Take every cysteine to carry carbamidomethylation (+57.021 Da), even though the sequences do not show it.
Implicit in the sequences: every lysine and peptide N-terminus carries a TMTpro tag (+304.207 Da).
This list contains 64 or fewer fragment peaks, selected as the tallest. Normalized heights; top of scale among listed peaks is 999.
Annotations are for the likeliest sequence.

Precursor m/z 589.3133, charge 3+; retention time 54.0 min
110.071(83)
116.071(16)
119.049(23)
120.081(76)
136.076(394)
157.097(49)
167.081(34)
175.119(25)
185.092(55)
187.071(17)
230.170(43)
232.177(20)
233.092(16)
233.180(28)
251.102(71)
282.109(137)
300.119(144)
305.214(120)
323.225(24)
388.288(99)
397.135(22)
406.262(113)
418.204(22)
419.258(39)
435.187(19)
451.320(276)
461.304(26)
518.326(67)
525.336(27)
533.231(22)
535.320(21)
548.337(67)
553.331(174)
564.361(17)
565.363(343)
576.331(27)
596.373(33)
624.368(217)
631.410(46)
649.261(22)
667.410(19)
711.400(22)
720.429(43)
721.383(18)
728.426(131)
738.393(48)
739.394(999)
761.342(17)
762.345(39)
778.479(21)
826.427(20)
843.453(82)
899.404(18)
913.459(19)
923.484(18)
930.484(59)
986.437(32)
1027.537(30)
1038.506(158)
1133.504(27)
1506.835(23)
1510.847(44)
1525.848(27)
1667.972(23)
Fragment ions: 120.08 F immonium | 136.08 Y immonium | 157.10 internal PS-CO | 167.08 internal PS-H2O | 185.09 internal PS | 187.07 internal AD | 282.11 internal DPS-H2O | 300.12 internal DPS | 305.21 cleaved tag | 406.26 b1 | 451.32 y1 | 525.34 a2 | 535.32 b2-H2O | 548.34 y2-NH3 | 553.33 b2 | 565.36 y2 | 596.37 a3 | 624.37 b3 | 711.40 y3-NH3 | 721.38 b4-H2O | 728.43 y3 | 739.39 b4 | 826.43 y4-NH3 | 843.45 y4 | 913.46 y5-NH3 | 923.48 b6 | 930.48 y5 | 1027.54 y6 | 1038.51 b7
Call: TFADPSDYNK (99%)
Mods: only the fixed ones
Formula: C67[13C]14H122N14[15N]4O25
Calculated mass: 1764.9180 Da
Mass error: +0.1 ppm
Matched intensity: 77%
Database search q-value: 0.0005
Organism: Rattus norvegicus
Measured neutral mass: 1764.918 Da
Order taken from the database: none

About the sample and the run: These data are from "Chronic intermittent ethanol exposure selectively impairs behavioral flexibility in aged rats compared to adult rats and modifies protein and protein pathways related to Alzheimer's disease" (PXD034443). This sample is of Rattus norvegicus origin. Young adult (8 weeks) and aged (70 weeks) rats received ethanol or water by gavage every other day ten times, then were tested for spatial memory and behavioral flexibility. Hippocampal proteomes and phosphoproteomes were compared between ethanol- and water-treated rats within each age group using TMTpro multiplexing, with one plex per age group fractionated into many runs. Proteins were subjected to digestion with trypsin. The data come from Q Exactive HF.